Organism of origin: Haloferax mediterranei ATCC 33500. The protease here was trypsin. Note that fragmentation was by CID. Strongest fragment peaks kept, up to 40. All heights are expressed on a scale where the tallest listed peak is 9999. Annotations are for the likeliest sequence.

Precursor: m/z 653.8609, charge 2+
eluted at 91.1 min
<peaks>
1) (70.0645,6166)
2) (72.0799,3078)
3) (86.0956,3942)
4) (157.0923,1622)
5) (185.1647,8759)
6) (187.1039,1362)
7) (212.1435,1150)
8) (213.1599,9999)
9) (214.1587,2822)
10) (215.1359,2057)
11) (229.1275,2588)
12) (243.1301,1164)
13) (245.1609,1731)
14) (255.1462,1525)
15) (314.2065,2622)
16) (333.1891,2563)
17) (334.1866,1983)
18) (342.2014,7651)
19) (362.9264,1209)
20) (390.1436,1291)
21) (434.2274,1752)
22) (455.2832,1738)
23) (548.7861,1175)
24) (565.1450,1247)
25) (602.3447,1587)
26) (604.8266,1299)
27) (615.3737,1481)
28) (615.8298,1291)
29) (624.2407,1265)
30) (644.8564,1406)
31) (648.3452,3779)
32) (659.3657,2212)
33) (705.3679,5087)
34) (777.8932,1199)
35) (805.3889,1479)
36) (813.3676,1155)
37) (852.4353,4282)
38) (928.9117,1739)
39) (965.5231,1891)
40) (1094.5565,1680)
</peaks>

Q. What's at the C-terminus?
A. That is arginine (R).

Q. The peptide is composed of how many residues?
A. Residues: 12.

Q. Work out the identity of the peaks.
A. y3+ +GTR at 333.1891, y6+ +PFA at 648.3452, y7+ +G at 705.3679, y8+ +F at 852.4353, y9+ +L at 965.5231, y10+ +E at 1094.5565, b2+ +VL at 213.1599, b3+ +E at 342.2014, b4+ +L at 455.2832, b5+ +F at 602.3447, b6+ +G at 659.3657, a2+ at 185.1647, a3+ at 314.2065, precursor-H2O++ at 644.8564, P immonium at 70.0645, V immonium at 72.0799, L/I immonium at 86.0956

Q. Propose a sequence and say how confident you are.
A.
1. VLELFGPFAGTR (very strong)

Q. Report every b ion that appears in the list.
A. b2, b3, b4, b5 and b6.

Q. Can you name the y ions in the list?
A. y3, y6, y7, y8, y9 and y10.

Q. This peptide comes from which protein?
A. Uncharacterized protein (HFX_0434, I3R1Q9), residues 43 to 54.

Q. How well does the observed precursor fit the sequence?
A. The calculated m/z is 653.8613, so the error is -0.7 ppm.